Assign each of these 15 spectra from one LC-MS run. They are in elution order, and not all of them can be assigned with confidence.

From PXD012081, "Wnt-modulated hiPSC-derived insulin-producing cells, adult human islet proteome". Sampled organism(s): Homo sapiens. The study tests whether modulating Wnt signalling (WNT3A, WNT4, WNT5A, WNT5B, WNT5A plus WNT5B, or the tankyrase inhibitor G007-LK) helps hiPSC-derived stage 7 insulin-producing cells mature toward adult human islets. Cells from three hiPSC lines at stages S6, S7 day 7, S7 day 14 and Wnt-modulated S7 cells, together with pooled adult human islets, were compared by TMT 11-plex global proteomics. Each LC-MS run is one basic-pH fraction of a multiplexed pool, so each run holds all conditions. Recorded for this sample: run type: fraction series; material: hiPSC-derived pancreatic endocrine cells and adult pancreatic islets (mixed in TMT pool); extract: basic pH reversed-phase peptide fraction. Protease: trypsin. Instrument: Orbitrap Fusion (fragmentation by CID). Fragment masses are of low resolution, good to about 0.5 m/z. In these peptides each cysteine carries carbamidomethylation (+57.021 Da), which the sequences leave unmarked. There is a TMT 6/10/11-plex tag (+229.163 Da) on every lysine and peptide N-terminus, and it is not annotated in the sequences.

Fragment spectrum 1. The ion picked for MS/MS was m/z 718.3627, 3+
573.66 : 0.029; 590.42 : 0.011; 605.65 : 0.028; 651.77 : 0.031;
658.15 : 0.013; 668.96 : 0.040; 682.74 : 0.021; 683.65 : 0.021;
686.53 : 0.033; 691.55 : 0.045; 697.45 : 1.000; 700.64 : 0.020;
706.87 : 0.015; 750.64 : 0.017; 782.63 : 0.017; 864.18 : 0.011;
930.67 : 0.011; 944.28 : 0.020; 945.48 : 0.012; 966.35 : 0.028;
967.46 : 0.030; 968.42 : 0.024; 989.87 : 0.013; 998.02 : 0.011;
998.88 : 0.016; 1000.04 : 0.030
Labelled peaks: no ion series assigned
Peptide call: GCM(+15.99)EEKPQEVQTSR
Probability: 90%
Species: Homo sapiens
Observed mass: 2152.066 Da

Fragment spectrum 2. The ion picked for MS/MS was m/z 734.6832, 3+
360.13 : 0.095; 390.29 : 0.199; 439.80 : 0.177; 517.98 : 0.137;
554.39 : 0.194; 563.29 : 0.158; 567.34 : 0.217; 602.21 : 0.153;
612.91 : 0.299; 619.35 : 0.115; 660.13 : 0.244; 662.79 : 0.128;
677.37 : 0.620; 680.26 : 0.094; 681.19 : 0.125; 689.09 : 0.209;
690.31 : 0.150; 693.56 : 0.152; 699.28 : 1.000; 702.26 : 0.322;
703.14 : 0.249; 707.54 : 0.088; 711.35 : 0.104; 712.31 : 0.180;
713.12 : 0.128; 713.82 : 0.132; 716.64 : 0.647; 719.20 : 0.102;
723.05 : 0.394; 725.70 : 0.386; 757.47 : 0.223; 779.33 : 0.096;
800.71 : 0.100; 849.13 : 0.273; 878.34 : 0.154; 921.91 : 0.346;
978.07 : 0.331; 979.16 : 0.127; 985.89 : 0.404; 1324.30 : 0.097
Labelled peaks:
360.13	y3 +QGR
602.21	y5 +NQ
689.09	y6 +S
849.13	y7 +C
978.07	y8 +E
619.35	y10²⁺ +CV
1324.30	y11 +S
662.79	y11²⁺
712.31	y12²⁺ +V
779.33	b5
390.29	b5²⁺
878.34	b6 +V
439.80	b6²⁺
563.29	b8²⁺ +SC
612.91	b9²⁺ +V
677.37	b10²⁺ +E
757.47	b11²⁺ +C
800.71	b12²⁺ +S
921.91	b14²⁺ +NQ
985.89	b15²⁺ +Q
979.16	y8 13C
Peptide call: HGNIQVSCVECSNQQGR
Probability: 99%
Species: Homo sapiens
Observed mass: 2201.028 Da

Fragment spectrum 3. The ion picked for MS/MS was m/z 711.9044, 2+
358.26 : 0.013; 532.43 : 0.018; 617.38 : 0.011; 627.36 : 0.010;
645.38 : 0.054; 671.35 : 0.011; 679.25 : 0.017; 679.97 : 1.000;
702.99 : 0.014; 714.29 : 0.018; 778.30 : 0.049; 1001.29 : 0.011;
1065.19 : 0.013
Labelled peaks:
778.30	y5
645.38	b4
627.36	b4-H2O
Peptide call: QSSLPAM(+15.99)SK
Probability: 90%
Species: Homo sapiens
Observed mass: 1421.794 Da

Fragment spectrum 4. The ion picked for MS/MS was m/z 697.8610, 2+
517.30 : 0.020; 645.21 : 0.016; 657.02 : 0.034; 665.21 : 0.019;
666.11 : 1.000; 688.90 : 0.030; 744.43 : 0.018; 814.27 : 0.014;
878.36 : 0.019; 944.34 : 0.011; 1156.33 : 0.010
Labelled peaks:
517.30	b3 +TGE
645.21	b5 +GA
744.43	b6 +V
688.90	precursor-H2O²⁺
Peptide call: TGEGAVSLM(+15.99)ER
Probability: 90%
Species: Homo sapiens
Observed mass: 1393.707 Da

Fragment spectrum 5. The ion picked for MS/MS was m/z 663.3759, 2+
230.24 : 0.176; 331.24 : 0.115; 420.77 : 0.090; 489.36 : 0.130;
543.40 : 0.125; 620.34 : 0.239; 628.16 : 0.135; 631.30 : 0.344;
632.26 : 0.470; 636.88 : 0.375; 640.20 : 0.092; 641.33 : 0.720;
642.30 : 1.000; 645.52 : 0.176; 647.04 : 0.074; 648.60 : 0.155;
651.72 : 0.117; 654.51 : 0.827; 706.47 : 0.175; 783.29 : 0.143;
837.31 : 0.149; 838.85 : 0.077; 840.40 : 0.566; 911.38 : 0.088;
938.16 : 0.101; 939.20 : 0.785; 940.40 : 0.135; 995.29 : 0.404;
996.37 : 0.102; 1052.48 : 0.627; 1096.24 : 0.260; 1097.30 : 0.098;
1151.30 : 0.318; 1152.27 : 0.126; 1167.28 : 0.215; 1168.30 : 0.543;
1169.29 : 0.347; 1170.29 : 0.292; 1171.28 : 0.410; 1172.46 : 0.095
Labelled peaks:
543.40	y5
706.47	y6 +Y
837.31	y7 +M
995.29	y9 +GT
331.24	b1 +T
620.34	b4 +GTM
783.29	b5 +Y
840.40	b6 +G
939.20	b7 +V
1052.48	b8 +I
1151.30	b9 +V
911.38	a7
489.36	b3 or y9-H2O²⁺
654.51	precursor-H2O²⁺
996.37	y9 13C
1152.27	b9 13C
Peptide call: TGTMYGVIVR
Probability: 99%
Species: Homo sapiens
Observed mass: 1324.737 Da

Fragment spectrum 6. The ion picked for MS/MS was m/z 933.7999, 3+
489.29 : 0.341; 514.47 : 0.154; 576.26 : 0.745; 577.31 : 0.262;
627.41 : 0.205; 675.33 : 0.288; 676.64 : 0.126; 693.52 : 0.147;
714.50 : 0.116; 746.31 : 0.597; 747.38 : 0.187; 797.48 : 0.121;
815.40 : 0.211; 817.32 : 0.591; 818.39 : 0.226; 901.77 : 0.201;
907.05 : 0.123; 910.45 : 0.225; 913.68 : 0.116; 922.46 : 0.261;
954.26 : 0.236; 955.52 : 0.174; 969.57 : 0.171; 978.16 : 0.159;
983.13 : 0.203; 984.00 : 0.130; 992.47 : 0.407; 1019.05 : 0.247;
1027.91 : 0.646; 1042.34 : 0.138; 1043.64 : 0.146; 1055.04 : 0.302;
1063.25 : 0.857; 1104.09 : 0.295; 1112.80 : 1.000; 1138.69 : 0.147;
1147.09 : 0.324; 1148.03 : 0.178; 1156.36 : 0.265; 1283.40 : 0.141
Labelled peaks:
489.29	y4
576.26	y5 +S
675.33	y6 +V
746.31	y7 +A
817.32	y8 +A
1283.40	y12
1043.64	y19²⁺
627.41	b4
714.50	b5 +S
815.40	b6 +T
693.52	b11²⁺
992.47	b16²⁺
1027.91	b17²⁺ +A
1063.25	b18²⁺ +A
1112.80	b19²⁺ +V
1156.36	b20²⁺ +S
797.48	b6-H2O
910.45	b7-H2O
983.13	b16-H2O²⁺
1147.09	b20-H2O²⁺
577.31	y5 13C
747.38	y7 13C
818.39	y8 13C
Peptide call: GQVLSTINTNQMNNTHAAVSPCGR
Probability: 99%
Species: Homo sapiens
Observed mass: 2798.378 Da

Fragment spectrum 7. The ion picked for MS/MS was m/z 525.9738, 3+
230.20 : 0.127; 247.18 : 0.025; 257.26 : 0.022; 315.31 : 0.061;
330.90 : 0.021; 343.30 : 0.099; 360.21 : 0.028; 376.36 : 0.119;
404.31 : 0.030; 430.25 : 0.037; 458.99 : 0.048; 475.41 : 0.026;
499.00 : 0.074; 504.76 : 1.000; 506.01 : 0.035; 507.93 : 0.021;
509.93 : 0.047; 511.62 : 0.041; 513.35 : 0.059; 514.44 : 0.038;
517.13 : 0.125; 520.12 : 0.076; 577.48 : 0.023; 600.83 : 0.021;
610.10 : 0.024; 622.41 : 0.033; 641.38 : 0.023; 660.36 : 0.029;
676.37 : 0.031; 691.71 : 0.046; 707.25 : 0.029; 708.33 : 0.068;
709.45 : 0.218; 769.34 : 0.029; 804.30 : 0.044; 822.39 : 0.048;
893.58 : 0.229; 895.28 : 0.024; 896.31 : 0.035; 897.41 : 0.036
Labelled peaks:
376.36	y1 +K
513.35	y2 +H
660.36	y3 +F
404.31	y4²⁺ +M(+15.99)
641.38	b4
769.34	b5 +Q
600.83	b8²⁺ +M(+15.99)FH
Peptide call: AINLQM(+15.99)FHK
Probability: 90%
Species: Homo sapiens
Observed mass: 1574.900 Da

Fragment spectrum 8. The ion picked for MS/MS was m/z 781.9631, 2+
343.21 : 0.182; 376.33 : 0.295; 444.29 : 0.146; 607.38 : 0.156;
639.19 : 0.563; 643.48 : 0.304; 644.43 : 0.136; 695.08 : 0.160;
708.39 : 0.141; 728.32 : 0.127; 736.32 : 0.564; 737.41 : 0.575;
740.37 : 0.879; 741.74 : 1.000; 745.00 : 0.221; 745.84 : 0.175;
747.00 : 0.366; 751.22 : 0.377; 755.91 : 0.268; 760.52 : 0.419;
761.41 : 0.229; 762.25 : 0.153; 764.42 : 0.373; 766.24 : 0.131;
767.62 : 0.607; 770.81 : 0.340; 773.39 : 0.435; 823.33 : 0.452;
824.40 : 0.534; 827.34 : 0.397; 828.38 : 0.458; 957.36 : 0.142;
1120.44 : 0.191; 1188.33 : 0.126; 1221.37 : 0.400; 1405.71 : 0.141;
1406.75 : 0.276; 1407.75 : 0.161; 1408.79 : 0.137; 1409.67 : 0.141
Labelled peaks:
376.33	y1 +K
643.48	y4 +PGL
740.37	y5 +P
827.34	y6 +S
343.21	b1 +I
444.29	b2 +T
607.38	b3 +Y
736.32	b4 +E
823.33	b5 +S
708.39	a4
644.43	y4 13C
Peptide call: ITYESPPGLK
Probability: 99%
Species: Homo sapiens
Observed mass: 1561.912 Da

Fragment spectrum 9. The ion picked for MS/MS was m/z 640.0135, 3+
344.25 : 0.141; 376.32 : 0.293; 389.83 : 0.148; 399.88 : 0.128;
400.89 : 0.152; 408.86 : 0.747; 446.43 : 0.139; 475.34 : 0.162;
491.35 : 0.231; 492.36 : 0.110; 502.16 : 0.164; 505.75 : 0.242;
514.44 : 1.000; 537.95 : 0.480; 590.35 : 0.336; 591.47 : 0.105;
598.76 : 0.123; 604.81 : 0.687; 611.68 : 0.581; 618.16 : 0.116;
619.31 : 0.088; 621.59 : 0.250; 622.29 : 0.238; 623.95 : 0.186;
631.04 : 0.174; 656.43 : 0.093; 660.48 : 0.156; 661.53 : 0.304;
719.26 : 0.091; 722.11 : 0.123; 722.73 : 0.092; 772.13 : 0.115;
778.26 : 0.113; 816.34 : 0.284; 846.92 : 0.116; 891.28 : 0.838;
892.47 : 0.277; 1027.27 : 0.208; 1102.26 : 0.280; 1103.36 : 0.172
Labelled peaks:
376.32	y1 +K
475.34	y2 +V
590.35	y3 +D
719.26	y4 +E
816.34	y5 +P
408.86	y5²⁺
1027.27	y7 +PN
514.44	y7²⁺
618.16	b3 +LM(+15.99)Q
778.26	b4 +C
891.28	b5 +L
1102.26	b7 +PN
722.11	b10²⁺ +PED
772.13	b11²⁺ +V
591.47	y3 13C
892.47	b5 13C
1103.36	b7 13C
Peptide call: LM(+15.99)QCLPNPEDVK
Probability: 99%
Species: Homo sapiens
Observed mass: 1917.019 Da

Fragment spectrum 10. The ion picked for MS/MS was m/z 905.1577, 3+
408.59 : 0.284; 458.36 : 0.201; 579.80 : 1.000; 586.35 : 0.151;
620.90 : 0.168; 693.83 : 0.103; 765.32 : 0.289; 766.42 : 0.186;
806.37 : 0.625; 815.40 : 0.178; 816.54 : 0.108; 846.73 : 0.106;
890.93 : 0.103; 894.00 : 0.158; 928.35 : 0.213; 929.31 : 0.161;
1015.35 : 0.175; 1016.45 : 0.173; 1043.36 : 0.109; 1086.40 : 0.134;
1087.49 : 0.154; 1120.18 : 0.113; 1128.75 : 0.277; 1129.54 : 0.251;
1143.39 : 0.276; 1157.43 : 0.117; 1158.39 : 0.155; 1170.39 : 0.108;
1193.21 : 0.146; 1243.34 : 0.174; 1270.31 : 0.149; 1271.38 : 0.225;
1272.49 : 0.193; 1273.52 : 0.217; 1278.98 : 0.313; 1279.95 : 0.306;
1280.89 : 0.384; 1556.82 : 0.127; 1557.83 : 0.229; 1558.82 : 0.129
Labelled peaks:
458.36	y4
815.40	y5 +K
1015.35	y7 +AE
1086.40	y8 +A
1157.43	y9 +A
579.80	y9²⁺
765.32	b5
928.35	b6 +Y
1170.39	b8 +NQ
1556.82	b12
1128.75	b17²⁺
1270.31	b20²⁺ +PSV
766.42	b5 13C
816.54	y5 13C
929.31	b6 13C
Peptide call: TVTSFYNQSAIDAAAEKPSVR
Probability: 99%
Species: Homo sapiens
Observed mass: 2712.451 Da

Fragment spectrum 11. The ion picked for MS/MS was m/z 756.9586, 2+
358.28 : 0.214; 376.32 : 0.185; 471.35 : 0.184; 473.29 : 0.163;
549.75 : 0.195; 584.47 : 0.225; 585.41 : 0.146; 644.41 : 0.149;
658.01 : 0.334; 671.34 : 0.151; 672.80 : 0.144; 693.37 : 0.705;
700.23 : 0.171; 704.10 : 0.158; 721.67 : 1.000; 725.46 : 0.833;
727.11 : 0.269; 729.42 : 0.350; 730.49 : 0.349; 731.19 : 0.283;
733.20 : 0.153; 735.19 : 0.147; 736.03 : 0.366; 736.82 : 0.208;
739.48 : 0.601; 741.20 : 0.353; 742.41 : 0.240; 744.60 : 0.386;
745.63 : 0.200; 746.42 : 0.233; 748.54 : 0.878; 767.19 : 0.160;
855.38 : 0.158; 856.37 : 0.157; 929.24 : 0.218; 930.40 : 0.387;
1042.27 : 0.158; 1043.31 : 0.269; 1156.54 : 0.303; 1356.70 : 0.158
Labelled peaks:
473.29	y4
729.42	y7 +AAN
358.28	b1 +Q
471.35	b2 +L
584.47	b3 +L
671.34	b4 +S
855.38	b6 +LA
Peptide call: QLLSLAANGIQR
Probability: 99%
Species: Homo sapiens
Observed mass: 1511.903 Da

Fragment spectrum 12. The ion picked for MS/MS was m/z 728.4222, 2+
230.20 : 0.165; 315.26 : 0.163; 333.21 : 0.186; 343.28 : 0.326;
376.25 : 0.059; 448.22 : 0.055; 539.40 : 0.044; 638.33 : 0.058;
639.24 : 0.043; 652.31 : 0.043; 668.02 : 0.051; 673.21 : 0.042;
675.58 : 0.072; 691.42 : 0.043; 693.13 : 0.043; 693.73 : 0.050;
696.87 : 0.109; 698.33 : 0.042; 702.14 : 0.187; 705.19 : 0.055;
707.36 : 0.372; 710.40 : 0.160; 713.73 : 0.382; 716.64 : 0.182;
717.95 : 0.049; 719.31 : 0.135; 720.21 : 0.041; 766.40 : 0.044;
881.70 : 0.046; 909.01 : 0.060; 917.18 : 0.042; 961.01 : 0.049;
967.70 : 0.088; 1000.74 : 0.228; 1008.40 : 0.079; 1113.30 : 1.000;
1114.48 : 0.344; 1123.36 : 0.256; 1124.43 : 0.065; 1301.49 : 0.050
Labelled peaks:
333.21	y3 +GTR
448.22	y4 +D
917.18	y8
1113.30	y10 +PV
343.28	b1 +I
539.40	b3 +PV
652.31	b4 +I
766.40	b5 +N
1008.40	b7 +LE
1123.36	b8 +D
673.21	y6-NH3
315.26	a1
719.31	precursor-H2O²⁺
1114.48	y10 13C
1124.43	b8 13C
Peptide call: IPVINLEDGTR
Probability: 99%
Species: Homo sapiens
Observed mass: 1454.830 Da

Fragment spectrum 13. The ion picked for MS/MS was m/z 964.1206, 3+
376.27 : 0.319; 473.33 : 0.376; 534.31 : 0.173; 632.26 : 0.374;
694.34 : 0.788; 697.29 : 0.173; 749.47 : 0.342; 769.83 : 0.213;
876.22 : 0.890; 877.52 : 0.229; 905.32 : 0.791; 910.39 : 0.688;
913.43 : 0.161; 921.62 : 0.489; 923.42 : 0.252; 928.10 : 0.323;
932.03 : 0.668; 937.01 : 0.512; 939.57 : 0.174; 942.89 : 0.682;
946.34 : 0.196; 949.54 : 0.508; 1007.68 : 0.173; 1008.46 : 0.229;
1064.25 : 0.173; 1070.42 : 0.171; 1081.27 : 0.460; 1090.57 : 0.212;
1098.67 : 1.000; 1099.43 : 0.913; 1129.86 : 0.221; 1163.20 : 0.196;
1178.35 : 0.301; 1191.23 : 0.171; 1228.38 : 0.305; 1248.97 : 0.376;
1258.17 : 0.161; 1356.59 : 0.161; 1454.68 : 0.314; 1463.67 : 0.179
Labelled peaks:
376.27	y1 +K
534.31	y3 +SA
694.34	y4 +C
921.62	y6 +NI
1228.38	y8 +FC
1356.59	y9 +Q
1008.46	y16²⁺
1129.86	y18²⁺ +PM(+15.99)
632.26	b3 +ECL
876.22	b5 +PM(+15.99)
1191.23	b8 +PSM
697.29	b10²⁺ +NS
1463.67	b11 +A
905.32	b14²⁺ +AQF
1258.17	b20²⁺
1248.97	b20-H2O²⁺
1081.27	y7 or y17²⁺
Peptide call: ECLPM(+15.99)PSMNSAAQFCNICSAK
Probability: 75%
Next best: ECLPMPSM(+15.99)NSAAQFCNICSAK 20%
The fragments leave the site open.
Species: Homo sapiens
Observed mass: 2889.340 Da

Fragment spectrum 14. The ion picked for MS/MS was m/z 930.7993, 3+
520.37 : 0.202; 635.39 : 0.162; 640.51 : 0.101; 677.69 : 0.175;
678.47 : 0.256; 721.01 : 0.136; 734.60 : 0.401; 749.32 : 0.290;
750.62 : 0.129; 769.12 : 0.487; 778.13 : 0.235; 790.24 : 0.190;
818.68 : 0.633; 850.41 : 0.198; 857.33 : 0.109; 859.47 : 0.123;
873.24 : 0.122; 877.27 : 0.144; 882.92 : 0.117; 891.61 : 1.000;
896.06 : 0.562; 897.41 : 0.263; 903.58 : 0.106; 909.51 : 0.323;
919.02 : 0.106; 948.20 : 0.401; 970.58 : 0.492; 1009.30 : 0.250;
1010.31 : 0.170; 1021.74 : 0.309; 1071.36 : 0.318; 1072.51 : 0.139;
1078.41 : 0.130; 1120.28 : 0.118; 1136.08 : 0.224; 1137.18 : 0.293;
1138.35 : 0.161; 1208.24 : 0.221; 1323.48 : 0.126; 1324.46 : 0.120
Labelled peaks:
520.37	y3 +GSK
749.32	y5 +ND
896.06	y6 +F
1009.30	y7 +L
1323.48	y10 +SVQ
677.69	b9²⁺
734.60	b10²⁺ +L
778.13	b11²⁺ +S
891.61	b13²⁺ +VQ
948.20	b14²⁺ +L
1021.74	b15²⁺ +F
1136.08	b17²⁺ +ND
1208.24	b19²⁺ +GS
635.39	y4 or b3
1078.41	b16²⁺ or y17²⁺
1010.31	y7 13C
1324.46	y10 13C
Peptide call: EM(+15.99)EHYFSQGLSVQLFNDGSK
Probability: 99%
Species: Homo sapiens
Observed mass: 2789.376 Da

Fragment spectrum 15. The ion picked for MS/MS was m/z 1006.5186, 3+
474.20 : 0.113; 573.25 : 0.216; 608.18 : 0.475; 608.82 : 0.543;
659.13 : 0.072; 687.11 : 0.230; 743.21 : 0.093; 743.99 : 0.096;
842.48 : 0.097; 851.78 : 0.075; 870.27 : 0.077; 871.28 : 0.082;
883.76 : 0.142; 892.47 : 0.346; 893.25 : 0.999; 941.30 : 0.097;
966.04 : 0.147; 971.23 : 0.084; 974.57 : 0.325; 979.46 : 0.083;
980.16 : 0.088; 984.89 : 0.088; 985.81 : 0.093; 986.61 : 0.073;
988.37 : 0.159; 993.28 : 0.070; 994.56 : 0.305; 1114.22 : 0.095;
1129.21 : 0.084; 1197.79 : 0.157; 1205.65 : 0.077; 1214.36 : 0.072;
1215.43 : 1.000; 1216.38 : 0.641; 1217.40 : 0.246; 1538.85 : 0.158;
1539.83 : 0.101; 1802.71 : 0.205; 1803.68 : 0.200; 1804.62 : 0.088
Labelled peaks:
1215.43	y9
608.82	y9²⁺
659.13	y10²⁺ +T
994.56	y16²⁺
474.20	b2 +ED
573.25	b3 +V
870.27	b6 +PLS
743.21	b11²⁺
851.78	b13²⁺ +DT
1802.71	b14 +T
893.25	b14-H2O²⁺
941.30	b15-H2O²⁺
842.48	b13-H2O²⁺ or a6
985.81	y16-H2O²⁺ or y16-NH3²⁺
1216.38	y9 13C
1803.68	b14 13C
Peptide call: EDVPLSCVNEIDTTPPPQVAYSK
Probability: 90%
Species: Homo sapiens
Observed mass: 3016.534 Da